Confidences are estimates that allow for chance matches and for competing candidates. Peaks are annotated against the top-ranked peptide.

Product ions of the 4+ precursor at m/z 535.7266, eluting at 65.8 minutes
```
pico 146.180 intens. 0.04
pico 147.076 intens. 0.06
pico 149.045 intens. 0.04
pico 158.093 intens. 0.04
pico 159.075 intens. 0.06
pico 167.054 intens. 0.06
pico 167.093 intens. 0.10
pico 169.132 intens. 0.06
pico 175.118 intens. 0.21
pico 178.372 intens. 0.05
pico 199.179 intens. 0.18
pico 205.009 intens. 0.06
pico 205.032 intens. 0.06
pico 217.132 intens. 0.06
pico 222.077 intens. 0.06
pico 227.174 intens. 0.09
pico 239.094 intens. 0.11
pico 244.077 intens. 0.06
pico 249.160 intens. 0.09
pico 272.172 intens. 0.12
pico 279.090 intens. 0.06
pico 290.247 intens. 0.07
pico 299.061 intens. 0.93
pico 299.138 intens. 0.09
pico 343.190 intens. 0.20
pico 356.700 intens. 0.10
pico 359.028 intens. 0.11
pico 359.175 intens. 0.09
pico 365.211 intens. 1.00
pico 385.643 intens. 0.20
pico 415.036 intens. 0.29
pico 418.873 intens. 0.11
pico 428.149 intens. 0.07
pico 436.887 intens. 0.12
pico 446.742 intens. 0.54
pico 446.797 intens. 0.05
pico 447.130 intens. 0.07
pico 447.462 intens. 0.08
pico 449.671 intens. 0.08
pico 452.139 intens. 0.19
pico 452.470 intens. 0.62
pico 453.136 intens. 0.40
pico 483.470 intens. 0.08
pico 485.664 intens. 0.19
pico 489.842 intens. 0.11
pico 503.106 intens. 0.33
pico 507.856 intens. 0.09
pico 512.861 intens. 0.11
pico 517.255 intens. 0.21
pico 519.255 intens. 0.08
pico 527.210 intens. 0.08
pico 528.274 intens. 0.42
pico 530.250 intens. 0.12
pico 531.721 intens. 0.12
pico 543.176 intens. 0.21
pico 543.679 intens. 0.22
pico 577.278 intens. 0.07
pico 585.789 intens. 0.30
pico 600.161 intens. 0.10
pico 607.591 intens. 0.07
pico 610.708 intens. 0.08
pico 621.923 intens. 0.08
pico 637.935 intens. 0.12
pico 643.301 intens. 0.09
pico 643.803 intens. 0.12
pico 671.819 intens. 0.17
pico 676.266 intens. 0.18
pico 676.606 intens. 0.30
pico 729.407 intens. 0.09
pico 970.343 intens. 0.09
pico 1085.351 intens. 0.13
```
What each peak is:
- y1-NH3, 158.093
- y1, 175.118
- a2, 249.160
- y2, 272.172
- y6-NH3^2+, 356.700
- y6^2+, 365.211
- y7^2+, 446.742
- b4, 519.255
- y8^2+, 528.274
- y9-NH3^2+, 577.278
- y9^2+, 585.789
- y10^2+, 643.301
- y10^2+ M+1, 643.803
- y11^2+, 671.819
- y16^3+, 676.266
- y16^3+ M+1, 676.606
- y6, 729.407
Potential peptides:
1. LYQNPEGDDYYPFGRPR and an iron(III) ion in place of three protons (+52.911 Da), position not fixed by the fragments [strong]

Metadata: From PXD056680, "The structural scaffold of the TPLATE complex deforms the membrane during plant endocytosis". The analysed material came from Arabidopsis thaliana. The peptides result from digestion with trypsin.